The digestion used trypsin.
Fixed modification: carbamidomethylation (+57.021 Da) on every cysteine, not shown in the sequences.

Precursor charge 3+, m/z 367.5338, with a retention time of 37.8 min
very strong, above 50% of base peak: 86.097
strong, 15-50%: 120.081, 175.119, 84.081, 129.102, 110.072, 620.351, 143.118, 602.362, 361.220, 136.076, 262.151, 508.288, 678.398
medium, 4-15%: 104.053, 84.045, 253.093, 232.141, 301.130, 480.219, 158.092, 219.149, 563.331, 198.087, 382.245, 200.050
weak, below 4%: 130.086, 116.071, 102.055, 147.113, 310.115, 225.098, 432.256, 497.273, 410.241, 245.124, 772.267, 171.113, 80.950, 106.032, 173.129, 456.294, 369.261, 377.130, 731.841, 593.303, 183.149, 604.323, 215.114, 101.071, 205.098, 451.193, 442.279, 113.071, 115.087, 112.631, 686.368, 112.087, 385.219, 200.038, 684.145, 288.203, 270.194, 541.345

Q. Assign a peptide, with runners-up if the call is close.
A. GLDHGIFVSR (prob. 0.99)

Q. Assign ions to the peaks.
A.
mz,ion
86.097,imm L/I
110.072,imm H
112.087,imm R-NH3
120.081,imm F
143.118,a2+
158.092,y1-NH3+
171.113,b2+
175.119,y1+
225.098,int DH-CO
245.124,y2-NH3+
253.093,int DH
262.151,y2+
310.115,int DHG
361.220,y3+
480.219,b5+
508.288,y4+
593.303,b6+
678.398,y6+